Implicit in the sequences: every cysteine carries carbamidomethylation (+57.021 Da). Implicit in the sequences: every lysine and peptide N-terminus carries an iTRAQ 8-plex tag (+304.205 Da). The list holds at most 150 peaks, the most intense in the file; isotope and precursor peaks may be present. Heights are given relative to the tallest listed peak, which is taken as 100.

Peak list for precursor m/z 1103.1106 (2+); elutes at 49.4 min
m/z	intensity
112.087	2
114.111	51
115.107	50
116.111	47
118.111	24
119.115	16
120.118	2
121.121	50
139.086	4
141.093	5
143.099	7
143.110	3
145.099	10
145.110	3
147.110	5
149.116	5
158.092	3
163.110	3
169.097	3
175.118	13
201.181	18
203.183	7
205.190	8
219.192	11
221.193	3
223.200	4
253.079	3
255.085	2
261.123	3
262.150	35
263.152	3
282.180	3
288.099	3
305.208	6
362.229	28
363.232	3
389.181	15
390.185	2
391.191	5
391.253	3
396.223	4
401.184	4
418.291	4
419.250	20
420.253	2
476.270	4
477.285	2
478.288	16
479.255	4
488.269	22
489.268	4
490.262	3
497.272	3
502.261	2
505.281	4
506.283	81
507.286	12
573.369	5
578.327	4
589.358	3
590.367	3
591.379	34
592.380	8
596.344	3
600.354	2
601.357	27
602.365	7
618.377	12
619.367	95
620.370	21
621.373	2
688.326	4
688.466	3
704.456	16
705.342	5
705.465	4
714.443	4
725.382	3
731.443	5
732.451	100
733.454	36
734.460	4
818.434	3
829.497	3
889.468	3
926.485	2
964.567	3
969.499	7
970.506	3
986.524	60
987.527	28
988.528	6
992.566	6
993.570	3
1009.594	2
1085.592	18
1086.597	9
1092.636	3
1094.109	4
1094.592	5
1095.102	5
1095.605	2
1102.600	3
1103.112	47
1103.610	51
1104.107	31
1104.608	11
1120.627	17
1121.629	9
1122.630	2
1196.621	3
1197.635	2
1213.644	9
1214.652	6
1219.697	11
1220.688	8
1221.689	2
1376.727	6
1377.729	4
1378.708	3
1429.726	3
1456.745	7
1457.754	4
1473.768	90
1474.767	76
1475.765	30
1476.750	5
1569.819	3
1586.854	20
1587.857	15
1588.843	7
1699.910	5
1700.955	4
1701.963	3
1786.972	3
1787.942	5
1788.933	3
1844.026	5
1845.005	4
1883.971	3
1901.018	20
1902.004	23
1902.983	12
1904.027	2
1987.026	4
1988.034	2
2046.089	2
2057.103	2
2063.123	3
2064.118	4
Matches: {"GGSILPYQVPALNTVESR": "confident"}
Elemental formula: C91[13C]7H161N26[15N]O30 | Share of listed intensity explained: 83% | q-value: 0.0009 | Organism: Penaeus vannamei | Order not fixed by the main ion series: N13-T14
Peak identities:
- imm. R-NH3, 112.09
- reporter ion, 114.11
- reporter ion, 115.11
- reporter ion, 116.11
- reporter ion, 118.11
- reporter ion, 119.12
- reporter ion, 120.12
- reporter ion, 121.12
- y1-NH3, 158.09
- int PA, 169.10
- y1, 175.12
- int PY, 261.12
- y2, 262.15
- y2 iso1, 263.15
- int PAL, 282.18
- b1, 362.23
- b1 iso1, 363.23
- int PYQ, 389.18
- int PYQ iso1, 390.19
- y3, 391.19
- a2, 391.25
- int QVPA, 396.22
- b2, 419.25
- b2 iso1, 420.25
- a3, 478.29
- b3-H2O, 488.27
- b3-H2O iso1, 489.27
- y4, 490.26
- int PALNT, 497.27
- int LPYQ, 502.26
- b3, 506.28
- b3 iso1, 507.29
- a4, 591.38
- a4 iso1, 592.38
- b4-H2O, 601.36
- b4-H2O iso1, 602.37
- b4, 619.37
- b4 iso1, 620.37
- b4 iso2, 621.37
- y6-NH3, 688.33
- a5, 704.46
- y6, 705.34
- a5 iso1, 705.47
- b5-H2O, 714.44
- b5, 732.45
- b5 iso1, 733.45
- b5 iso2, 734.46
- y7, 818.43
- b6, 829.50
- y8, 889.47
- a7, 964.57
- y9-NH3, 969.50
- y9-NH3 iso1, 970.51
- y9, 986.52
- y9 iso1, 987.53
- y9 iso2, 988.53
- b7, 992.57
- b7 iso1, 993.57
- y10, 1085.59
- y10 iso1, 1086.60
- a8, 1092.64
- prec-H2O(2+), 1094.11
- prec-NH3(2+), 1094.59
- prec-NH3(2+) iso1, 1095.10
- prec-NH3(2+) iso2, 1095.61
- prec(2+), 1103.11
- prec(2+) iso1, 1103.61
- prec(2+) iso2, 1104.11
- prec(2+) iso3, 1104.61
- b8, 1120.63
- b8 iso1, 1121.63
- b8 iso2, 1122.63
- y11-NH3, 1196.62
- y11-NH3 iso1, 1197.64
- y11, 1213.64
- y11 iso1, 1214.65
- b9, 1219.70
- y12, 1376.73
- y12 iso1, 1377.73
- y13-NH3, 1456.75
- y13-NH3 iso1, 1457.75
- y13, 1473.77
- y13 iso1, 1474.77
- y13 iso2, 1475.77
- y14-NH3, 1569.82
- y14, 1586.85
- y14 iso1, 1587.86
- y15, 1699.91
- y16, 1786.97

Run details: The sample derives from Penaeus vannamei. Sample details: material: hepatopancreas; treatment: white spot syndrome virus infection; time: 12 h post infection. Proteolytic enzyme: trypsin. Measurements were performed with Q Exactive HF as the instrument.